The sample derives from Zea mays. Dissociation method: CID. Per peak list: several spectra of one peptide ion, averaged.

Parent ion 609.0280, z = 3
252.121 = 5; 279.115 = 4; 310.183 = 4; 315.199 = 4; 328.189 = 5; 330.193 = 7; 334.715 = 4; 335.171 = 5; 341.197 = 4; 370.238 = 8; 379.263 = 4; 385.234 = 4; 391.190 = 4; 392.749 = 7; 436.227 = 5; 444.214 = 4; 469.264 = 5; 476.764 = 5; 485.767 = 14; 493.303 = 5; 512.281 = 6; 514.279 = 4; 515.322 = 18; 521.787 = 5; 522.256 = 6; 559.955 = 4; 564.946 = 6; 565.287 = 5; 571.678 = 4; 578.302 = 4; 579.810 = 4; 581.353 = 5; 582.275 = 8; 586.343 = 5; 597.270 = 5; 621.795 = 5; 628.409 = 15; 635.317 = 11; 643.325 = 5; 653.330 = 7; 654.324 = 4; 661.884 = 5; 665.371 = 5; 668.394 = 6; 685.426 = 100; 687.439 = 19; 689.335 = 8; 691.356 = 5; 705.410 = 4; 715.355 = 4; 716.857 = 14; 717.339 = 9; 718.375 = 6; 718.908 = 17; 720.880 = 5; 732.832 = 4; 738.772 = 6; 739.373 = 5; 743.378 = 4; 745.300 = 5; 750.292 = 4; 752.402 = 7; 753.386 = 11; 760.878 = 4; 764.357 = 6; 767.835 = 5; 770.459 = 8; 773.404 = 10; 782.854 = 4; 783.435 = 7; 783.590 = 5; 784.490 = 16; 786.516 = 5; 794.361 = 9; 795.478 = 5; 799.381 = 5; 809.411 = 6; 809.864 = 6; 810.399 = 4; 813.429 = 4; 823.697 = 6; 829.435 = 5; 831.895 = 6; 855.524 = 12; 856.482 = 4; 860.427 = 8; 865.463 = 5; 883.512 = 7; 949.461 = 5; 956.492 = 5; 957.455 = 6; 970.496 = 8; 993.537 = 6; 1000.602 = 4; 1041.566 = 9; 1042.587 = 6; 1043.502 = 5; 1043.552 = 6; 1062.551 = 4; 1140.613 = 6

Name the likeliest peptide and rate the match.
1) LFKPPVSGGSAVGLGLGIR, 0.99

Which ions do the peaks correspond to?
328.189 = y3-17; 334.715 = y7-17^2; 385.234 = b7^2; 392.749 = y8^2; 469.264 = b4-17; 476.764 = b10-18^2; 485.767 = b10^2; 512.281 = b11-18^2; 515.322 = y5; 628.409 = y6; 661.884 = y15-17^2; 668.394 = y7-17; 685.426 = y7; 718.908 = y16^2; 752.402 = b7-17; 784.490 = y8; 855.524 = y9; 856.482 = y18^2; 865.463 = b9-18; 883.512 = b9; 970.496 = b10; 1041.566 = b11; 1042.587 = b11 M+1; 1140.613 = b12

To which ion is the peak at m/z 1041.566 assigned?
m/z: 1041.566 | Ion: b11 | Description: the first 11 residues (LFKPPVSGGSA), charge 1+